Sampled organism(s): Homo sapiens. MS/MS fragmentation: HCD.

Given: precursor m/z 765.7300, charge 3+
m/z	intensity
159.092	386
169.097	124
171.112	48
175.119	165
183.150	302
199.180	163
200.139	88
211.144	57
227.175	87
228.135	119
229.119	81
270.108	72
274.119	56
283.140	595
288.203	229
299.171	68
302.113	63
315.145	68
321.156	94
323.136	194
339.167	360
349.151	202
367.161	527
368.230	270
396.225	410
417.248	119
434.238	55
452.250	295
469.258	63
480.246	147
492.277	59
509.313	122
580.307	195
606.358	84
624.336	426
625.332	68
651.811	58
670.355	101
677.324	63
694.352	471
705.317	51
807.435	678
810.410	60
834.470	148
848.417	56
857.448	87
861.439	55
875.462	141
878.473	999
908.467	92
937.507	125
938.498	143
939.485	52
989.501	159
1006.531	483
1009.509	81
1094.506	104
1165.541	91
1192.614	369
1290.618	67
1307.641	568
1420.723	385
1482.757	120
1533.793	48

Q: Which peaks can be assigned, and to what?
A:
- 175.119: y1 +R
- 288.203: y2 +I
- 417.248: y3 +E
- 580.307: y4 +Y
- 694.352: y5 +N
- 807.435: y6 +L
- 878.473: y7 +A
- 1006.531: y8 +Q
- 1192.614: y9 +W
- 1307.641: y10 +D
- 1420.723: y11 +L
- 1533.793: y12 +I
- 908.467: y15^2 +PAN
- 270.108: b3 +(pyro)-QGT
- 367.161: b4 +P
- 480.246: b5 +L
- 875.462: b9
- 677.324: y5-NH3
- 339.167: y5-NH3^2
- 861.439: y7-NH3
- 989.501: y8-NH3
- 1290.618: y10-NH3
- 349.151: b4-H2O
- 857.448: b9-H2O
- 452.250: a5
- 169.097: int PA
- 183.150: int PL-CO
- 199.180: int IL-CO
- 200.139: int NI-CO
- 211.144: int PL
- 227.175: int IL
- 228.135: int NI
- 229.119: int LD
- 274.119: int DW-CO
- 283.140: int PAN
- 299.171: int ANI
- 302.113: int DW
- 315.145: int WQ
- 396.225: int LPAN
- 606.358: int PLPANI
- 624.336: int PANILD
- 159.092: imm. W

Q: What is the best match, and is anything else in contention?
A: (pyro)-QGTPLPANILDWQALNYEIR
Confidence in the match: high

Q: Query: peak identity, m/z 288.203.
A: The signal at m/z 288.203 corresponds to y2, namely the last 2 residues (IR), charge 1+.

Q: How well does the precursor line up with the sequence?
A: By calculation the m/z is 765.7305, which means an error of -0.6 ppm.

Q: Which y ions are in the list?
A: y1, y2, y3, y4, y5, y6, y7, y8, y9, y10, y11, y12 and y15.